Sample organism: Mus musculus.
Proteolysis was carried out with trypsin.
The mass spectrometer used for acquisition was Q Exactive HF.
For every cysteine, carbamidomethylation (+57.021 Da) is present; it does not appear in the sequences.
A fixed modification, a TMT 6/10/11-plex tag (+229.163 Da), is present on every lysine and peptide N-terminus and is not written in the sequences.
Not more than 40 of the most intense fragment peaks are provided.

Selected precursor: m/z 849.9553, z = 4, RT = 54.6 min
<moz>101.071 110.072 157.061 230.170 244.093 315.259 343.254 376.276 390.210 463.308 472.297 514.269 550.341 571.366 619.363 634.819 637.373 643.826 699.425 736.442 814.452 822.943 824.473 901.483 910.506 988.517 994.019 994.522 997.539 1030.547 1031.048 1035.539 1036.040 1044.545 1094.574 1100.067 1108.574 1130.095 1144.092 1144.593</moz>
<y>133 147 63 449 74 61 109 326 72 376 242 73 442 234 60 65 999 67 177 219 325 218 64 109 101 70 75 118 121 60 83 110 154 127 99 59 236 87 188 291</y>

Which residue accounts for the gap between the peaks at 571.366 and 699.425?
The separation is 128.059, consistent with glutamine (Q) at residue mass 128.059.

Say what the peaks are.
376.276: y1 +K, 463.308: y2 +S, 550.341: y3 +S, 637.373: y4 +S, 736.442: y5 +V, 910.506: y7 +SS, 997.539: y8 +S, 343.254: b1 +I, 472.297: b2 +E, 571.366: b3 +V, 699.425: b4 +Q, 814.452: b5 +D, 901.483: b6 +S, 988.517: b7 +S, 822.943: b14++, 994.019: b18++, 1044.545: b19++ +T, 1108.574: b20++ +Q, 1144.092: b21++ +A, 619.363: y4-H2O, 1035.539: b19-H2O++, 1036.040: b19-NH3++, 1100.067: b20-NH3++, 315.259: a1, 244.093: int. QD, 101.071: imm(Q), 230.170: cleaved tag, 994.522: b18++ 13C, 1144.593: b21++ 13C

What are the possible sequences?
IEVQDSSGGTTALRPSASTQALSSSVSSSK
ID confidence: confident

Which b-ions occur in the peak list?
b1, b2, b3, b4, b5, b6, b7, b14, b18, b19, b20 and b21.